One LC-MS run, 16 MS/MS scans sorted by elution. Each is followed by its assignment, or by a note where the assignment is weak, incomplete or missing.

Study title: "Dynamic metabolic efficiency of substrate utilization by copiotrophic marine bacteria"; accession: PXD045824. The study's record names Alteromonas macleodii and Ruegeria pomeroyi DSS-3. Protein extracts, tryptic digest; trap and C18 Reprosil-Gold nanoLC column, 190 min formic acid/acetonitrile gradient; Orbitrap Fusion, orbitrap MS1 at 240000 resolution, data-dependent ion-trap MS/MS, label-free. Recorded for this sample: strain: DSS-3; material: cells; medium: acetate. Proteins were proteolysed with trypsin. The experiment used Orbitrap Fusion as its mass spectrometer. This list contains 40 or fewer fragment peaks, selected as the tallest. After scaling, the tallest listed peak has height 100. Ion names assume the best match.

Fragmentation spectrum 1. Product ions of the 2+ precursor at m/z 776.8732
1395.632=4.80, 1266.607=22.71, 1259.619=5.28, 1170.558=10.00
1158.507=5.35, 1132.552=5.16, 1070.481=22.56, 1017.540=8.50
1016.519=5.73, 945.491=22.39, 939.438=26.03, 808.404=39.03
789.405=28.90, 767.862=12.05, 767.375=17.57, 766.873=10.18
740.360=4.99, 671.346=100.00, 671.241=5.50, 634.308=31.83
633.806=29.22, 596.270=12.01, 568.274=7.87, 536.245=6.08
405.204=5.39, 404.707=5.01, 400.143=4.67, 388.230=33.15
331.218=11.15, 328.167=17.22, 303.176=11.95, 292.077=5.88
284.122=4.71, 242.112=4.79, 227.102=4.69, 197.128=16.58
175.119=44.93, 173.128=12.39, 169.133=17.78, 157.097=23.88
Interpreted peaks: 175.119 (y1), 388.230 (y4), 671.346 (y7), 808.404 (y8), 404.707 (y8^2+), 939.438 (y9), 1070.481 (y10), 1266.607 (y12), 633.806 (y12^2+), 157.097 (b2), 767.862 (precursor-NH3^2+), 169.133 (PV-CO internal), 197.128 (PV internal), 227.102 (EP internal), 284.122 (PAD internal), 328.167 (PVM internal), 400.143 (MMH internal), 596.270 (PVMMH internal), 405.204 (y8^2+ 13C), 634.308 (y12^2+ 13C)
Rank 1: GVEPVMMHPADAAAR selected as M+1
Estimated probability: 99%
Mods: none | Formula: C65H106N20O20S2 | Calculated monoisotopic mass: 1550.7334 Da | Precursor neutral mass: 1551.732 Da (M+1 peak) | Order not fixed by the main ion series: G1-V2, P4-V5, P9-D11

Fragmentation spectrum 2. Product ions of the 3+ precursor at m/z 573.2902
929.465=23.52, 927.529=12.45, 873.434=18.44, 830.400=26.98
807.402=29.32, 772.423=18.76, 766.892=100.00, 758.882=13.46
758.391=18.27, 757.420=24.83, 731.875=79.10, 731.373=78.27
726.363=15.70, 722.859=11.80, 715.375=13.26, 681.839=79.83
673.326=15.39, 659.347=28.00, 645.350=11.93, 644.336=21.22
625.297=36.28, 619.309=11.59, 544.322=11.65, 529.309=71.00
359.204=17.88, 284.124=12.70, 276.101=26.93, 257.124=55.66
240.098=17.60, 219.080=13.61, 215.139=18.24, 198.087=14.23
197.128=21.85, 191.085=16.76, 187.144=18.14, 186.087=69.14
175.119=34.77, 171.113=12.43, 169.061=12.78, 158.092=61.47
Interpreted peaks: 175.119 (y1), 529.309 (y5), 625.297 (y11^2+), 681.839 (y12^2+), 731.373 (y13^2+), 766.892 (y14^2+), 186.087 (b2), 257.124 (b3), 673.326 (y12-NH3^2+), 722.859 (y13-NH3^2+), 169.061 (b2-NH3), 240.098 (b3-NH3), 158.092 (a2), 171.113 (AV internal), 197.128 (PV internal), 731.875 (y13^2+ 13C)
Rank 1: NAAVILNNNNEPVGTR plus a sodium ion in place of a proton (+21.982 Da), site not determined
Estimated probability: 40%
Precursor neutral mass: 1716.849 Da

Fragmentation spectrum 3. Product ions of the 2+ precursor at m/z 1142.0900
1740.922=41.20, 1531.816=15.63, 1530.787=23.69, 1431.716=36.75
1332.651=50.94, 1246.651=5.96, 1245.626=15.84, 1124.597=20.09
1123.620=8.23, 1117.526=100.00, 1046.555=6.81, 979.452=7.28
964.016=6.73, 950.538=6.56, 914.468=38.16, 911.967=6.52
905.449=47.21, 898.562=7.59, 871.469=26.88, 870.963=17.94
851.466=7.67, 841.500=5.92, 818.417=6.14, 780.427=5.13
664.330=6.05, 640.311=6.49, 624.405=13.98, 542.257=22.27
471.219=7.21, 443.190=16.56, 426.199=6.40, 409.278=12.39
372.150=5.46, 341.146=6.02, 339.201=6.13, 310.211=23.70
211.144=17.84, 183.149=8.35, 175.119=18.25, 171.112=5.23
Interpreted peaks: 175.119 (y1), 818.417 (y7), 905.449 (y8), 1117.526 (y10), 1245.626 (y11), 1332.651 (y12), 1431.716 (y13), 1530.787 (y14), 1740.922 (y16), 870.963 (y16^2+), 171.112 (b2), 471.219 (b6), 542.257 (b7), 851.466 (b10), 950.538 (b11), 183.149 (PI-CO internal), 211.144 (PI internal), 310.211 (PIV internal), 339.201 (GAPI internal), 409.278 (PIVV internal), 426.199 (PQAE internal), 624.405 (PIVVSK internal), 871.469 (y16^2+ 13C)
Rank 1: VAADGGAPIVVSKPDSPQAEAFR selected as M+1
Estimated probability: 99%
Mods: none | Formula: C100H160N28O33 | Calculated monoisotopic mass: 2281.1703 Da | Precursor neutral mass: 2282.165 Da (M+1 peak) | Order not fixed by the main ion series: V1-A2, A3-G6, P8-I9, P14-D15, P17-F22

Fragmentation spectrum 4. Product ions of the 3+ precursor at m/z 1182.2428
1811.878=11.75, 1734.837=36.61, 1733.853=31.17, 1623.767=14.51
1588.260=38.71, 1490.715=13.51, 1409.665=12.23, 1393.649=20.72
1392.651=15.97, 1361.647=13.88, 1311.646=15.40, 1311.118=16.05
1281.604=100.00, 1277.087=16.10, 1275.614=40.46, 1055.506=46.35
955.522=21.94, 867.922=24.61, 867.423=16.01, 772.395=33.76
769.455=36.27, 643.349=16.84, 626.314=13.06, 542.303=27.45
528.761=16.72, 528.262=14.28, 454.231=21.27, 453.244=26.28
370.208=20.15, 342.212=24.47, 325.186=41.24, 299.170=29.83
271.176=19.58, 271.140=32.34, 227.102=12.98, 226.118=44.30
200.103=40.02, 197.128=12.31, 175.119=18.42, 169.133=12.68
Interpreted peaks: 175.119 (y1), 542.303 (y5), 643.349 (y6), 772.395 (y7), 1055.506 (y10), 528.262 (y10^2+), 1281.604 (y12), 1409.665 (y13), 1733.853 (y16), 867.423 (y16^2+), 1275.614 (y24^2+), 1311.118 (y25^2+), 1361.647 (y26^2+), 1588.260 (y30^2+), 1623.767 (y31^2+), 200.103 (b3), 299.170 (b4), 370.208 (b5), 1811.878 (b19), 1392.651 (y13-NH3), 1490.715 (y14-H2O), 271.176 (a4), 342.212 (a5), 169.133 (PV-CO internal), 197.128 (PV internal), 226.118 (PQ internal), 227.102 (PE internal), 271.140 (AQA internal), 325.186 (PQV internal), 453.244 (PQVQ internal), 454.231 (PVEQ internal), 626.314 (PVEQTA internal), 528.761 (y10^2+ 13C), 867.922 (y16^2+ 13C), 1393.649 (y13-NH3 13C)
Rank 1: GAAVAPVEQTAPEPVAEATPQVQPEPADETPAQAR plus a sodium ion in place of a proton (+21.982 Da), site not determined
Estimated probability: 40%
Precursor neutral mass: 3543.707 Da

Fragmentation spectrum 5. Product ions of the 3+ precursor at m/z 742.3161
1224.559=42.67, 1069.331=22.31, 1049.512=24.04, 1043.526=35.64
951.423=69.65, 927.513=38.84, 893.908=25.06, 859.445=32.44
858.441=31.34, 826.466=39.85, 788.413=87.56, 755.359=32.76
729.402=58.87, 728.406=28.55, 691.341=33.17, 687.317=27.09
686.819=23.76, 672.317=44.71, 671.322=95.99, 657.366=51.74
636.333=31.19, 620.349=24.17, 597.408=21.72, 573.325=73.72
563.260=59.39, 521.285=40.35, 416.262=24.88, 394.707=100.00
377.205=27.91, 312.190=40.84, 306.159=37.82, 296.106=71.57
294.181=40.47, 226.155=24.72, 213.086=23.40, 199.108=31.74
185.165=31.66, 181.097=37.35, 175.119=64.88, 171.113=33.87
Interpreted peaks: 175.119 (y1), 416.262 (y4), 729.402 (y7), 858.441 (y8), 1043.526 (y10), 755.359 (y14^2+), 893.908 (y16^2+), 951.423 (y17^2+), 1069.331 (b8), 671.322 (y13-NH3^2+), 296.106 (a2), 859.445 (y8 13C)
Rank 1: C(cam)YDNYEAMIGQEGQQGLAR with a sodium ion in place of a proton (+21.982 Da) (unlocalised)
Estimated probability: 90%
Precursor neutral mass: 2223.926 Da

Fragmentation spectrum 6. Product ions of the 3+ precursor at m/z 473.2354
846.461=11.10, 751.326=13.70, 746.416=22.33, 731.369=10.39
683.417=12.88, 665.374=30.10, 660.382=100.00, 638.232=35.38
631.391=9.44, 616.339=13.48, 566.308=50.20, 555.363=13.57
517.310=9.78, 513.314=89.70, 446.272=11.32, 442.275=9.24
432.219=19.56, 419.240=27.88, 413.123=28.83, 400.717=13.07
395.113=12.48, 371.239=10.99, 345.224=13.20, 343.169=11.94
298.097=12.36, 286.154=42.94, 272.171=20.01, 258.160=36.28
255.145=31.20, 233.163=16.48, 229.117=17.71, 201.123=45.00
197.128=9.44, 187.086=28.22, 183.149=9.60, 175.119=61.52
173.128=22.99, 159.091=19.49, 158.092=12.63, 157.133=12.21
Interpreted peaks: 175.119 (y1), 272.171 (y2), 419.240 (y3), 566.308 (y4), 665.374 (y5), 298.097 (b2), 413.123 (b3), 638.232 (b6), 158.092 (y1-NH3), 255.145 (y2-NH3), 395.113 (b3-H2O)
Rank 1: HC(cam)DPAGIVFFPR selected as M+2
Estimated probability: 99%
Mods: carbamidomethylation on C2 | Formula: C65H94N18O16S | Calculated monoisotopic mass: 1414.6816 Da | Precursor neutral mass: 1416.684 Da (M+2 peak) | Order not fixed by the main ion series: H1-C2, P4-G6

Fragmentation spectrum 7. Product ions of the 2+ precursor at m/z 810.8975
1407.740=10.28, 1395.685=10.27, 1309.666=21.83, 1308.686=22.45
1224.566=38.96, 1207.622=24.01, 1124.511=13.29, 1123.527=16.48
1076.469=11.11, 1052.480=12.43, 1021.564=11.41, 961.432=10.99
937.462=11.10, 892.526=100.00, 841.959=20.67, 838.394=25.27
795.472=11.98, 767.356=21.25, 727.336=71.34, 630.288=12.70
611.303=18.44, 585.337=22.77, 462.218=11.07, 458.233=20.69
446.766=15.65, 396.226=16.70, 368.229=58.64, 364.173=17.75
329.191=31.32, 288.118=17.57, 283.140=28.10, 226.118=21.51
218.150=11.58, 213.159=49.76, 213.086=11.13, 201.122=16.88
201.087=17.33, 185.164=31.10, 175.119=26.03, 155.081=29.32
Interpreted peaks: 218.150 (y2), 462.218 (y4), 767.356 (y7), 838.394 (y8), 937.462 (y9), 1052.480 (y10), 1123.527 (y11), 1224.566 (y12), 155.081 (b2), 226.118 (b3), 283.140 (b4), 396.226 (b5), 201.122 (y2-NH3), 368.229 (a5), 288.118 (TAD internal)
Rank 1: GPAGITADVAGTFDEAK selected as M+1
Estimated probability: 99%
Mods: none | Formula: C70H110N18O26 | Calculated monoisotopic mass: 1618.7839 Da | Precursor neutral mass: 1619.780 Da (M+1 peak) | Order not fixed by the main ion series: G1-P2, G11-F13, D14-E15, A16-K17

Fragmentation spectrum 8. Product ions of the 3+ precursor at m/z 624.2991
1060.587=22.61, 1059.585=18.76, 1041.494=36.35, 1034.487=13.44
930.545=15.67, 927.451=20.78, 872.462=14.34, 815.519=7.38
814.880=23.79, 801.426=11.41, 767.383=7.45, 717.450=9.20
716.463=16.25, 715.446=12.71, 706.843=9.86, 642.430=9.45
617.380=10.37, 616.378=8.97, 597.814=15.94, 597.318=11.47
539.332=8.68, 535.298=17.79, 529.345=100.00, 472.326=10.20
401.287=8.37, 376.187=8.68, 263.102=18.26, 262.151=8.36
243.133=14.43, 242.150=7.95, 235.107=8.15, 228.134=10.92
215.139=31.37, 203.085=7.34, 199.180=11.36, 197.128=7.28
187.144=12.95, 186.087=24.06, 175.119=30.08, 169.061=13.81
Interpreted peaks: 175.119 (y1), 535.298 (y5), 706.843 (y14^2+), 814.880 (y16^2+), 243.133 (b2), 215.139 (a2)
Rank 1: IETDGSITPDDAVAFAAR, carrying a sodium ion in place of a proton (+21.982 Da) at an undetermined site
Estimated probability: 40%
Precursor neutral mass: 1869.875 Da

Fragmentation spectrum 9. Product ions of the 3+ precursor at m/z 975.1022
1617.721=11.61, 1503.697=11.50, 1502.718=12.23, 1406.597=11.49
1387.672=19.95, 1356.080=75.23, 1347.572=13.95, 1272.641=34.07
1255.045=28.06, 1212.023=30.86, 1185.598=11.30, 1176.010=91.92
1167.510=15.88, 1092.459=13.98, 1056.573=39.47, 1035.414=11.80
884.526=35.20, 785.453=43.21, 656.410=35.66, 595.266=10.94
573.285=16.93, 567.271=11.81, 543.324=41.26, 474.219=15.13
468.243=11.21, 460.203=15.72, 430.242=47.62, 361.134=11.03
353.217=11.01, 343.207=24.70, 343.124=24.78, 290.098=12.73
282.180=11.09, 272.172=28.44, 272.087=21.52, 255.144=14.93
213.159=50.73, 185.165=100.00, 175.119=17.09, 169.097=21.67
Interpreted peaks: 175.119 (y1), 272.172 (y2), 343.207 (y3), 430.242 (y4), 543.324 (y5), 656.410 (y6), 785.453 (y7), 884.526 (y8), 1056.573 (y10), 1185.598 (y11), 1272.641 (y12), 1387.672 (y13), 1617.721 (y15), 1035.414 (y19^2+), 1176.010 (y22^2+), 1255.045 (y24^2+), 1356.080 (y26^2+), 213.159 (b2), 573.285 (b6), 255.144 (y2-NH3), 1167.510 (y22-NH3^2+), 1347.572 (y26-NH3^2+), 282.180 (b3-H2O), 185.165 (a2), 169.097 (AP internal), 272.087 (SDS-H2O internal), 290.098 (SDS internal), 353.217 (APAL internal), 361.134 (SDSA internal), 468.243 (PALAD internal)
Rank 1: IVSDSAPALADEDDDDSEGDVEILSAPR plus a sodium ion in place of a proton (+21.982 Da), site not determined
Estimated probability: 90%
Precursor neutral mass: 2922.285 Da

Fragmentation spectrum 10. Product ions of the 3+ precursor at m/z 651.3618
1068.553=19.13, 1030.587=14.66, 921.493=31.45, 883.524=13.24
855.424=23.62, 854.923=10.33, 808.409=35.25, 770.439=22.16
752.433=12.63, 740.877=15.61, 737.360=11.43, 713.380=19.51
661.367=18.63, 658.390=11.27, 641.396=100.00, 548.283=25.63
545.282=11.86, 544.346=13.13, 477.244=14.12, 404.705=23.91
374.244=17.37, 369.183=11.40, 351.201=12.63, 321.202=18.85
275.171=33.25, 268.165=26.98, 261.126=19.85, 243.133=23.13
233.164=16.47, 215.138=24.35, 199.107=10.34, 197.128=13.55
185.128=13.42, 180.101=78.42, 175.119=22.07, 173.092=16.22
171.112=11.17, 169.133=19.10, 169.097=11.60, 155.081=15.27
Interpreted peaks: 275.171 (y3), 374.244 (y4), 544.346 (y6), 641.396 (y7), 321.202 (y7^2+), 770.439 (y8), 883.524 (y9), 1030.587 (y10), 261.126 (b2), 737.360 (b6), 369.183 (b6^2+), 808.409 (b7), 404.705 (b7^2+), 921.493 (b8), 1068.553 (b9), 752.433 (y8-H2O), 197.128 (b2-CH4SO), 155.081 (PG internal), 171.112 (GL internal), 185.128 (AI internal), 215.138 (IE-CO internal), 243.133 (IE internal), 268.165 (PGL internal), 477.244 (PLHE internal), 548.283 (PLHEA internal), 661.367 (PLHEAI internal)
Rank 1: LM(ox)PLHEAIFIEPGLVGAK selected as M+1
Estimated probability: 99%
Mods: oxidation on M2 | Formula: C91H147N21O24S | Calculated monoisotopic mass: 1950.0649 Da | Precursor neutral mass: 1951.064 Da (M+1 peak) | Order not fixed by the main ion series: L1-M2, P3-E6, G13-L14, G16-K18

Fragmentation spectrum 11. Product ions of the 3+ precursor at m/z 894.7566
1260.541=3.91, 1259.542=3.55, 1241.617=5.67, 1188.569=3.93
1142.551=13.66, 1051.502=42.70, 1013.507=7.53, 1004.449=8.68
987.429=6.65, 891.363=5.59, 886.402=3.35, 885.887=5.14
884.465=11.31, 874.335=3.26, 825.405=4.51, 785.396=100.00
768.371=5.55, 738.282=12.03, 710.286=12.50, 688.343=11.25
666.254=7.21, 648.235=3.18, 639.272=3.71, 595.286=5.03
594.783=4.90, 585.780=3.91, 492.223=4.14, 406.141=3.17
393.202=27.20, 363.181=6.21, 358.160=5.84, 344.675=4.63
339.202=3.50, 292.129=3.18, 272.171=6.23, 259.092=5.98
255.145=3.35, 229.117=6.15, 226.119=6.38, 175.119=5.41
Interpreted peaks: 175.119 (y1), 363.181 (y3), 492.223 (y4), 688.343 (y6), 344.675 (y6^2+), 785.396 (y7), 393.202 (y7^2+), 884.465 (y8), 1013.507 (y9), 1142.551 (y10), 1241.617 (y11), 292.129 (b2), 768.371 (y7-NH3), 226.119 (PQ internal), 229.117 (VE internal), 259.092 (EE internal), 339.202 (PQI internal), 358.160 (VEE internal)
Rank 1: QYM(ox)ENPQIGDTFVEEVPPVEMGR selected as M+1
Estimated probability: 55%
Next best: QYMENP(ox)QIGDTFVEEVPPVEMGR selected as M+1, 25%
The doubt is over which residue is modified.
Precursor neutral mass: 2681.248 Da (M+1 peak)

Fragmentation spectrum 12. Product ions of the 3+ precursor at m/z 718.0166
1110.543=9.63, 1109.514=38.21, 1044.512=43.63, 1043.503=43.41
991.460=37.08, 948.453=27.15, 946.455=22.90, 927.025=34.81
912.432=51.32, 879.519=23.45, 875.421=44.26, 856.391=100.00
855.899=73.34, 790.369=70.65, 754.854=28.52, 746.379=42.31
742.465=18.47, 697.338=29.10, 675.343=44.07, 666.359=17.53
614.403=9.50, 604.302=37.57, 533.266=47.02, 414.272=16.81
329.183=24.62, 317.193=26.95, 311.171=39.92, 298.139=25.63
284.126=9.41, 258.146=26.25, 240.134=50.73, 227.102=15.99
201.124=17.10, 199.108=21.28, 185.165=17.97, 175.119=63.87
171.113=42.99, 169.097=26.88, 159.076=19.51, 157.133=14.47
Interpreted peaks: 175.119 (y1), 317.193 (y3), 533.266 (y5), 604.302 (y6), 675.343 (y7), 746.379 (y8), 875.421 (y9), 946.455 (y10), 1043.503 (y11), 754.854 (y15^2+), 790.369 (y16^2+), 855.899 (y17^2+), 912.432 (y18^2+), 991.460 (y20^2+), 171.113 (b2), 258.146 (b3), 329.183 (b4), 1109.514 (b11), 240.134 (b3-H2O), 311.171 (b4-H2O), 159.076 (SA internal), 169.097 (PA internal), 201.124 (LS internal), 298.139 (PAE internal), 1044.512 (y11 13C)
Rank 1: GLSALMADVTQPAEAAASEAAR with a sodium ion in place of a proton (+21.982 Da); the site is not settled
Estimated probability: 90%
Precursor neutral mass: 2151.028 Da

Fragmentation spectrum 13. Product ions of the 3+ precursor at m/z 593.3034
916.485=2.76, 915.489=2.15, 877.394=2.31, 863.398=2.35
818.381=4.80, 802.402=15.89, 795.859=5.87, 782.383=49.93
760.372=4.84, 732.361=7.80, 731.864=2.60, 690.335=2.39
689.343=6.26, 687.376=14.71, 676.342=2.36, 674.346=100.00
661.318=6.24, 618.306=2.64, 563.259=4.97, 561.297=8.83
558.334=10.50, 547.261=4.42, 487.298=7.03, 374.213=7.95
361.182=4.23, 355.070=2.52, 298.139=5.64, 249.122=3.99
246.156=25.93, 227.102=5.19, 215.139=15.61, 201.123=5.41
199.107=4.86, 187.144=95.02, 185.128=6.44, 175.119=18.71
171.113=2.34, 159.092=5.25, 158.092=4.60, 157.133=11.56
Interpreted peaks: 175.119 (y1), 246.156 (y2), 374.213 (y3), 487.298 (y4), 558.334 (y5), 687.376 (y6), 802.402 (y7), 915.489 (y8), 674.346 (y12^2+), 731.864 (y13^2+), 782.383 (y14^2+), 215.139 (b2), 158.092 (y1-NH3), 187.144 (a2), 157.133 (AL-CO internal), 185.128 (AL internal), 661.318 (PE(na)ALID internal)
Rank 1: TITDPEALIDEAIQAR, carrying a sodium ion in place of a proton (+21.982 Da) at an undetermined site
Estimated probability: 90%
Precursor neutral mass: 1776.888 Da

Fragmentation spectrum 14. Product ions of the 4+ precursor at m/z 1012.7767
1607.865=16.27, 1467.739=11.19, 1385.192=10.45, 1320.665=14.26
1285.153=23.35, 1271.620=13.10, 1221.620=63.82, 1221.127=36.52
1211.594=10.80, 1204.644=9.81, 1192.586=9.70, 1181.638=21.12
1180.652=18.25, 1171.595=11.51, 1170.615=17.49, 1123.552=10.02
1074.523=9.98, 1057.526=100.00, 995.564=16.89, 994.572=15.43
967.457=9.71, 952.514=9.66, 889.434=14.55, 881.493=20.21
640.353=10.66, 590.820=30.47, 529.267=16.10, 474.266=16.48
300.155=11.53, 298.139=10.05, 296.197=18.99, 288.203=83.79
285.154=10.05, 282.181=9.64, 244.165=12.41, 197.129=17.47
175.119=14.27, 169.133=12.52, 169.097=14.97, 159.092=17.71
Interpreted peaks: 175.119 (y1), 288.203 (y2), 474.266 (y4), 889.434 (y8), 1057.526 (y10), 529.267 (y10^2+), 1170.615 (y11), 1467.739 (y14), 967.457 (y18^2+), 1221.127 (y23^2+), 1285.153 (y25^2+), 1320.665 (y26^2+), 1385.192 (y27^2+), 881.493 (b8), 994.572 (b9), 1180.652 (b11), 590.820 (b11^2+), 640.353 (b12^2+), 1607.865 (b16), 169.097 (PA internal), 169.133 (PV-CO internal), 197.129 (PV internal), 282.181 (PAI internal), 296.197 (PVV internal), 298.139 (PAE internal), 300.155 (IAD internal), 159.092 (W immonium), 1221.620 (y23^2+ 13C)
Rank 1: WGLDKPAIIADVEAGAPVVIVDTNNPAELPASVNDADIR + a sodium ion in place of a proton (+21.982 Da) (site open)
Estimated probability: 40%
Precursor neutral mass: 4047.078 Da

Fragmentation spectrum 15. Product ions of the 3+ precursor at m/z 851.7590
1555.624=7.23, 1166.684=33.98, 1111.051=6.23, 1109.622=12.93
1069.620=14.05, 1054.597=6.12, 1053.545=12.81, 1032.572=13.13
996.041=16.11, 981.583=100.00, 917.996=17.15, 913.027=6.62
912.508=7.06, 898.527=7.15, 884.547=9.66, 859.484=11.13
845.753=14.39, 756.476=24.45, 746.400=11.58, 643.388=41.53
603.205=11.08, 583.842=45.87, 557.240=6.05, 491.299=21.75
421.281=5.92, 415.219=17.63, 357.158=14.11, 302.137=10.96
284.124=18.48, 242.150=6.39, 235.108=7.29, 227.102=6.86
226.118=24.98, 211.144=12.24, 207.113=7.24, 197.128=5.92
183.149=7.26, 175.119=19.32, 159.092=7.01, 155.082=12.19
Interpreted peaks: 175.119 (y1), 643.388 (y7), 756.476 (y8), 884.547 (y9), 981.583 (y10), 491.299 (y10^2+), 1109.622 (y11), 917.996 (y18^2+), 996.041 (y20^2+), 1053.545 (y21^2+), 1111.051 (y22^2+), 603.205 (b6-NH3), 845.753 (precursor-H2O^3+), 226.118 (QP internal), 242.150 (LQ internal)
Rank 1: QGFDDGVFDLAGSLQPQLGGGILAR, carrying a sodium ion in place of a proton (+21.982 Da) at an undetermined site
Estimated probability: 40%
Precursor neutral mass: 2552.255 Da

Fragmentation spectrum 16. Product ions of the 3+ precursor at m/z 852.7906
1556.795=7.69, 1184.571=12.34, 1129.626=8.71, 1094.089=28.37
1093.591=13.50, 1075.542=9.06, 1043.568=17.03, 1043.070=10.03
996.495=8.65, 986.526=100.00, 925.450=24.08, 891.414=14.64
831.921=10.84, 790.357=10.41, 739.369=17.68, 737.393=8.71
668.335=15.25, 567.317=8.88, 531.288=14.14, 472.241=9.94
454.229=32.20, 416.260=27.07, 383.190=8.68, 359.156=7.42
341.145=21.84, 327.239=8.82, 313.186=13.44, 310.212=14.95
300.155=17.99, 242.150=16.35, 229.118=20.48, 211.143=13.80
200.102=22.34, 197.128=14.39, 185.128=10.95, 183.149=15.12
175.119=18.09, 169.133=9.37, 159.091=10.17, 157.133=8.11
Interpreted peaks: none made
Rank 1: none found
Precursor neutral mass: 2555.350 Da